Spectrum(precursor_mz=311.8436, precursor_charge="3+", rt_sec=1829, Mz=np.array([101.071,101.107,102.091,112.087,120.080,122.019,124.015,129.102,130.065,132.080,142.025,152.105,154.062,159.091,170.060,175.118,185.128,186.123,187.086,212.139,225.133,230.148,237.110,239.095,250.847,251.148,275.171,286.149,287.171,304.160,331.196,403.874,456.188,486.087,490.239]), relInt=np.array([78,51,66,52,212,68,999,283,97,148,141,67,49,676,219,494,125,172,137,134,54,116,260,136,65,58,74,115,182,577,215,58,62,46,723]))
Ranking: {"KTTLWER": "secure"}
Modified residues: none
Calculated monoisotopic mass: 932.5080 Da
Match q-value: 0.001
Protein: Uncharacterized protein (GXM18_15990, A0ABX6JDH9)
Location: 24-30
Precursor neutral mass: 932.509 Da
Stretches of unproven order: K1-T2
Labelled peaks: a1 = 101.107, imm. R-NH3 = 112.087, imm. W = 159.091, y1 = 175.118, b2-H2O = 212.139, b2 = 230.148, y3-NH3^2 = 237.110, y2-H2O = 286.149, y2 = 304.160, b3 = 331.196, y3 = 490.239

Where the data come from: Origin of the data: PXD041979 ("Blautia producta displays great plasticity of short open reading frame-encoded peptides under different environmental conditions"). The sample comes from Blautia producta ATCC 27340 = DSM 2950. Conditions of this sample: strain: DSM 2950; genome: CP039126; material: cells; time: exponential phase; medium: YCFA; extract: low-molecular-weight fraction, basic depletion (ACN/TEAB). Cleavage enzyme: trypsin. Precursor fragmentation: HCD.